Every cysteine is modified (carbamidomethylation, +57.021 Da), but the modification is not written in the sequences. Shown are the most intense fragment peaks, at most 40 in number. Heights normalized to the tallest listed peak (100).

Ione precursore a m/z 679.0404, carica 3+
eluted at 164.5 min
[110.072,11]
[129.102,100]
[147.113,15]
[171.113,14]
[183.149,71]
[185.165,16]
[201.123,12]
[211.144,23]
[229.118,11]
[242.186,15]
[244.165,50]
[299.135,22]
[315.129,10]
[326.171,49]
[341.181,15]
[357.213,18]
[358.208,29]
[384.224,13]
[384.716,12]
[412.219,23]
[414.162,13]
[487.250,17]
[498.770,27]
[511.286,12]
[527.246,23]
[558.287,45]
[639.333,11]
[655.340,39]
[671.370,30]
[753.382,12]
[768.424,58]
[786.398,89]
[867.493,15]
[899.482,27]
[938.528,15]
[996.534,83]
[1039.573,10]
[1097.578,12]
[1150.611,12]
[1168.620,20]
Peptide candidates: {"LKDPSNIVATPIDIAENPK": "99%"}
Mods: none
Molecular formula: C90H151N23O30
Mass error: -0.2 ppm
Bonds covered: 15 of 18
Protein match: Lipoprotein, YaeC family (L490_4343, A0ABR4RLN1)
Neutral mass: 2034.099 Da
Order not fixed by the main ion series: L1-K2, P4-N6
Assigned peaks:
[110.072,11] <unassigned>
[129.102,100] <y1-H2O>
[147.113,15] <y1>
[171.113,14] <int(VA)>
[183.149,71] <int(PI-CO)>
[185.165,16] <unassigned>
[201.123,12] <int(ID-CO)>
[211.144,23] <int(PI)>
[229.118,11] <int(ID)>
[242.186,15] <b2>
[244.165,50] <y2>
[299.135,22] <int(PSN)>
[315.129,10] <int(AEN)>
[326.171,49] <int(PID)>
[341.181,15] <y3-NH3>
[357.213,18] <b3>
[358.208,29] <y3>
[384.224,13] <unassigned>
[384.716,12] <b7++>
[412.219,23] <int(PSNI)>
[414.162,13] <int(DPSN)>
[487.250,17] <y4>
[498.770,27] <y9++>
[511.286,12] <b10-H2O++>
[527.246,23] <unassigned>
[558.287,45] <y5>
[639.333,11] <int(PIDIAE)>
[655.340,39] <b6>
[671.370,30] <y6>
[753.382,12] <unassigned>
[768.424,58] <b7>
[786.398,89] <y7>
[867.493,15] <b8>
[899.482,27] <y8>
[938.528,15] <b9>
[996.534,83] <y9>
[1039.573,10] <b10>
[1097.578,12] <y10>
[1150.611,12] <y11-H2O>
[1168.620,20] <y11>

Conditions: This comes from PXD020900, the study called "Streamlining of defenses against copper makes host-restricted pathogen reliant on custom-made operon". The sample was prepared from Bordetella bronchiseptica. Experimental condition: material: cells; medium: Stainer-Scholte medium. Proteins were subjected to digestion with trypsin. Instrument | Q Exactive.